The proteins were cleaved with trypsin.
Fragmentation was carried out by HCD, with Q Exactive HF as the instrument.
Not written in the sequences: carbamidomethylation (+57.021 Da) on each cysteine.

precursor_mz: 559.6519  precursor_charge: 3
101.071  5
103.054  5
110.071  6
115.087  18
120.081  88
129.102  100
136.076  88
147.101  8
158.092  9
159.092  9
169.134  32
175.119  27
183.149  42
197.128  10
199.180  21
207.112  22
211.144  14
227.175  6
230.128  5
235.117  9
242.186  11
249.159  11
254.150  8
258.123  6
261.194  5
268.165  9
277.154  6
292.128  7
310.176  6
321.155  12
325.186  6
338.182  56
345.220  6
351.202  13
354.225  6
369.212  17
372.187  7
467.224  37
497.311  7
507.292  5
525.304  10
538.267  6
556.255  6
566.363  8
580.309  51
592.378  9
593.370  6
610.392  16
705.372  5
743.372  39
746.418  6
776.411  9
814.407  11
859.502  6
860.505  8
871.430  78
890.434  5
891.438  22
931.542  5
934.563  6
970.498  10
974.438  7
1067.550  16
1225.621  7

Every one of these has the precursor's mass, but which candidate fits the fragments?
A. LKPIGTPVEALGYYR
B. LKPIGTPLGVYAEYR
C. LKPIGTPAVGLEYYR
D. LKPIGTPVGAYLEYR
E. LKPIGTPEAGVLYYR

Result: D, LKPIGTPVGAYLEYR. Matches (b and y ions) = 9 for A, 10 for B, 11 for C, 15 for D and 8 for E.

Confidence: 0.98
Fragment assignments:
136.076  Imm-Y
158.092  y1-NH3
169.134  internal-PV-CO
175.119  y1
183.149  internal-PI-CO
197.128  internal-PV
211.144  internal-PI
242.186  b2
249.159  internal-YL-CO
254.150  internal-PVG
268.165  internal-PIG
277.154  internal-YL
292.128  internal-GAY
321.155  y2-NH3
325.186  internal-PVGA
338.182  y2
345.220  b7-H2O^2+
354.225  b7^2+
369.212  internal-PIGT
372.187  y5^2+
467.224  y3
580.309  y4
592.378  b6-H2O
593.370  b6-NH3
610.392  b6
743.372  y5
814.407  y6
871.430  y7
934.563  b10
970.498  y8
1067.550  y9
1225.621  y11